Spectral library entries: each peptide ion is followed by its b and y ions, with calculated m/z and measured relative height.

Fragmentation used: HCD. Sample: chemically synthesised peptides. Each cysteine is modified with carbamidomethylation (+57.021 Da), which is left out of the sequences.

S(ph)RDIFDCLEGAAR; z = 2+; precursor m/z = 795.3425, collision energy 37
<pre>
175.119|93 y1
374.215|63 y4
503.257|17 y5
616.341|27 y6
711.843|60 y12^2
776.372|100 y7
891.399|33 y8
1038.467|63 y9
1151.551|40 y10
1266.578|27 y11
</pre>

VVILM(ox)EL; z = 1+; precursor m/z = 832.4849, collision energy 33
<pre>
199.144|91 b2
312.228|100 b3
408.180|91 y3
425.312|30 b4
521.264|35 y4
572.348|13 b5
634.348|8 y5
701.390|7 b6
733.416|1 y6
</pre>

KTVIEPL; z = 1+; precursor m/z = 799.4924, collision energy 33
<pre>
132.102|10 y1
229.155|55 y2
230.150|13 b2
329.218|22 b3
358.197|4 y3
442.302|31 b4
571.345|100 b5
668.398|6 b6
</pre>

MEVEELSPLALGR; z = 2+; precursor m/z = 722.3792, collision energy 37
<pre>
175.119|7 y1
232.140|6 y2
261.090|44 b2
345.224|5 y3
360.159|9 b3
416.262|7 y4
489.201|4 b4
529.346|2 y5
618.244|2 b5
626.398|100 y6
713.430|25 y7
826.515|16 y8
955.557|12 y9
1084.600|16 y10
1183.668|13 y11
1312.711|2 y12
</pre>

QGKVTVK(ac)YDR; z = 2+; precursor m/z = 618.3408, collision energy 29
<pre>
175.119|19 y1
186.087|3 b2
290.146|4 y2
314.182|5 b3
413.251|8 b4
453.209|13 y3
514.298|2 b5
525.801|18 y8^2
554.311|12 y9^2
613.367|1 b6
623.315|31 y4
722.383|29 y5
823.431|100 y6
922.499|57 y7
1050.594|12 y8
1107.616|5 y9
</pre>

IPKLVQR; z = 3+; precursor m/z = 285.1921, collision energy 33
<pre>
175.119|86 y1
303.178|14 y2
322.216|7 y5^2
339.239|6 b3
402.246|34 y3
515.330|100 y4
643.425|62 y5
</pre>

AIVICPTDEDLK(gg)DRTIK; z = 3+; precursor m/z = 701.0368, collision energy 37
<pre>
147.113|24 y1
185.128|100 b2
260.197|4 y2
284.197|33 b3
517.346|29 y4
557.312|5 b5
616.336|6 y9^2
632.373|22 y5
673.849|6 y10^2
724.373|12 y11^2
772.899|45 y12^2
852.915|15 y13^2
874.510|24 y6
909.457|10 y14^2
987.595|36 y7
1102.621|17 y8
1231.664|20 y9
1346.691|22 y10
1447.739|13 y11
1544.792|20 y12
</pre>

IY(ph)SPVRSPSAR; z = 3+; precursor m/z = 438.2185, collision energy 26
<pre>
175.119|2 y1
337.191|1 y6^2
357.121|10 b2
398.691|1 b6^2
430.241|2 y4
435.251|14 y8^2
444.153|2 b3
478.767|54 y9^2
517.273|2 y5
600.282|100 y10^2
</pre>

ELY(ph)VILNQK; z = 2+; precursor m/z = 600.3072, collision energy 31
<pre>
147.113|13 y1
243.134|16 b2
275.171|16 y2
389.214|69 y3
486.164|14 b3
502.298|100 y4
535.786|6 y8^2
585.232|8 b4
615.382|80 y5
698.316|4 b5
714.451|46 y6
957.481|47 y7
</pre>

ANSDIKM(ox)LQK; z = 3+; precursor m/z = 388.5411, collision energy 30
<pre>
147.113|89 y1
186.087|46 b2
273.119|4 b3
275.171|21 y2
332.197|34 y5^2
388.255|26 y3
388.739|100 y6^2
446.252|18 y7^2
489.768|81 y8^2
535.291|60 y4
546.790|39 y9^2
663.386|81 y5
776.470|19 y6
891.497|13 y7
</pre>

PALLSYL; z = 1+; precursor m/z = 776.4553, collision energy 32
<pre>
169.097|52 b2
282.181|100 b3
295.165|9 y2
382.197|4 y3
395.265|20 b4
482.297|16 b5
495.281|3 y4
608.365|1 y5
645.361|4 b6
</pre>